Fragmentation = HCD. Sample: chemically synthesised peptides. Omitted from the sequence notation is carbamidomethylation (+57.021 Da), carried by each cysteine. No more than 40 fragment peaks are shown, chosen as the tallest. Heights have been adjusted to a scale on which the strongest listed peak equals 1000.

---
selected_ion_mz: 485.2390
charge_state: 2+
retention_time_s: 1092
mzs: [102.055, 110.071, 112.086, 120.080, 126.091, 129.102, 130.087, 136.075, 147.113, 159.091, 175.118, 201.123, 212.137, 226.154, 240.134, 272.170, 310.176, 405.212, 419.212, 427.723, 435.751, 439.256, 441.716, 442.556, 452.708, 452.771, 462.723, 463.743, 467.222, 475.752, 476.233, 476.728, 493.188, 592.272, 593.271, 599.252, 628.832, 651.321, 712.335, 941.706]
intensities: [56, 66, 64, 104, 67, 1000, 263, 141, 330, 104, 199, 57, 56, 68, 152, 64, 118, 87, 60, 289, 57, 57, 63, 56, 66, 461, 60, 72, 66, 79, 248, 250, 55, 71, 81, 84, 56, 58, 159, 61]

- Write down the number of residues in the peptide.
  The peptide has 7 residues.

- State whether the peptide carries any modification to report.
  No.

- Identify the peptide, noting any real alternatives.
  EKLCEYK, confident

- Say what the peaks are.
  147.113 (y1), 310.176 (y2), 599.252 (y4), 712.335 (y5), 129.102 (y1-H2O), 130.087 (y1-NH3), 240.134 (b2-H2O), 102.055 (a1), 476.233 (p-H2O²⁺), 476.728 (p-NH3²⁺), 136.075 (immonium Y)

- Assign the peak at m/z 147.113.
  Identity of m/z 147.113: y1 - the last residue (K), charge 1+.

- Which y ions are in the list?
  y1, y2, y4 and y5.